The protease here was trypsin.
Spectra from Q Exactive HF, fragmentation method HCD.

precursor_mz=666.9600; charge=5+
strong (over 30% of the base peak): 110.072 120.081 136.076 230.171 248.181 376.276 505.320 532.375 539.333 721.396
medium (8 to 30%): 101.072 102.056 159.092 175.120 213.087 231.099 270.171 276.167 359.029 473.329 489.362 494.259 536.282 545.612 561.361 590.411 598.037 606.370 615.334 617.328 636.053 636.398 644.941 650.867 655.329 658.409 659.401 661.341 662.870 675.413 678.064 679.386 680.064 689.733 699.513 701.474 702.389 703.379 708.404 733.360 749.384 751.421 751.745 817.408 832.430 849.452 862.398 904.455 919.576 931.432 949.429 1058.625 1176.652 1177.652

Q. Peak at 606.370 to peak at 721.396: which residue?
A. Here the gap is 115.026, a match for aspartate (D) with its residue mass of 115.027.

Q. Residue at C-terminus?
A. K, lysine.

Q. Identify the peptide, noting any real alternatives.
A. (tmt)-LLLHK(tmt)PQLFQDNC(cam)GETEQDTEK(tmt), probability 99%

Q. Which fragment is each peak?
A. 101.072 (Q immonium); 102.056 (E immonium); 110.072 (H immonium); 120.081 (F immonium); 230.171 (cleaved tag); 376.276 (y1); 505.320 (y2); 532.375 (b5++); 598.037 (b11+++); 606.370 (y3); 636.053 (b12+++); 701.474 (b8++); 703.379 (y4-H2O); 708.404 (b14+++); 721.396 (y4); 751.421 (b15+++); 832.430 (y5-NH3); 849.452 (y5)

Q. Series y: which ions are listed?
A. y1, y2, y3, y4 and y5.

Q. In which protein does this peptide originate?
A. Endonuclease domain containing 1 (Endod1, D3ZIP8), residues 256 to 277.

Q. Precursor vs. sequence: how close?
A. The expected m/z is 666.9580, making the error +3.1 ppm.